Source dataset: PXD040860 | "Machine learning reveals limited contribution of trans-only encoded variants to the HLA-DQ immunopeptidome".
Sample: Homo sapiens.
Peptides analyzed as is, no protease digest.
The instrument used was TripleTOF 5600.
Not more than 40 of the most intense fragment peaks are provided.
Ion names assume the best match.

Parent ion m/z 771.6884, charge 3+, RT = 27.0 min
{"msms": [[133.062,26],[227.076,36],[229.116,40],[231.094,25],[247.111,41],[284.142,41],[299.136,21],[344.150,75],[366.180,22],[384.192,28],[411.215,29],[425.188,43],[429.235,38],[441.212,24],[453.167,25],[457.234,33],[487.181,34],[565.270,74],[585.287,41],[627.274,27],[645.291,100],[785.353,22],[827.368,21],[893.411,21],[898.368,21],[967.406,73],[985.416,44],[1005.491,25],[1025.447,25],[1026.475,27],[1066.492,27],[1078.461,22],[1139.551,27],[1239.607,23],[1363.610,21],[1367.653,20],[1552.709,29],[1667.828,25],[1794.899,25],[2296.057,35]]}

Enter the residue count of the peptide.
The peptide is 21 residues long.

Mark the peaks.
y1 133.062
b2 229.116
int(PW) 284.142
b3 344.150
int(PANT) 384.192
a4 429.235
b4 457.234
b5 585.287
y6-H2O 627.274
y6 645.291
b14^2 785.353
b8 1005.491
b19^2 1026.475
b10 1239.607
b12 1367.653
b14-NH3 1552.709

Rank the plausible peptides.
LDDLQPWHSFGADSVPANTEN
Reliability: near certain, 99%

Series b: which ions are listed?
b2, b3, b4, b5, b8, b10, b12, b14 and b19.